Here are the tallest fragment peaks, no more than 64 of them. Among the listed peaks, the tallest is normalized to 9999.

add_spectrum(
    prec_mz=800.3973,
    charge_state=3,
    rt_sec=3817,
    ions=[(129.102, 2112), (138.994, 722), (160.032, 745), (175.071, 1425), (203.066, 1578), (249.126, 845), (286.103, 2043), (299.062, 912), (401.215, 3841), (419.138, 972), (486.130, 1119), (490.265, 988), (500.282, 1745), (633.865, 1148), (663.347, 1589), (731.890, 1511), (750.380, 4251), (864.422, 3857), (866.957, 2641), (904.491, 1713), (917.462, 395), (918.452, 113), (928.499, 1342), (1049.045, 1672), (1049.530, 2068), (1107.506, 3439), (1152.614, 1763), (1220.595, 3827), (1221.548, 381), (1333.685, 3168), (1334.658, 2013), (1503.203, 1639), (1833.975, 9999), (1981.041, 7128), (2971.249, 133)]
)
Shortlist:
  DSTDFTGTIKLLNENSYVPRE [99%]
Modifications: none
Formula: C104H163N27O38
Error: +2.0 ppm
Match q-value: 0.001
Protein: Transferrin receptor protein 1 (TFRC, P02786)
Residues: 136-156
Identified fragments: 175.07 a(2), 203.07 b(2), 249.13 internal-FT, 286.10 b(3)-H2O, 401.22 y(3), 419.14 b(4), 500.28 y(4), 663.35 y(5), 750.38 y(6), 864.42 y(7), 866.96 y(15) 2+, 1107.51 y(9), 1220.60 y(10), 1333.69 y(11), 1833.98 y(16), 1981.04 y(17)

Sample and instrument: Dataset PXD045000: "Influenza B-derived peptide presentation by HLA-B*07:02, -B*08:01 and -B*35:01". Taxon: Homo sapiens. No protease digestion was performed before the peptides were measured. Source instrument: Q Exactive.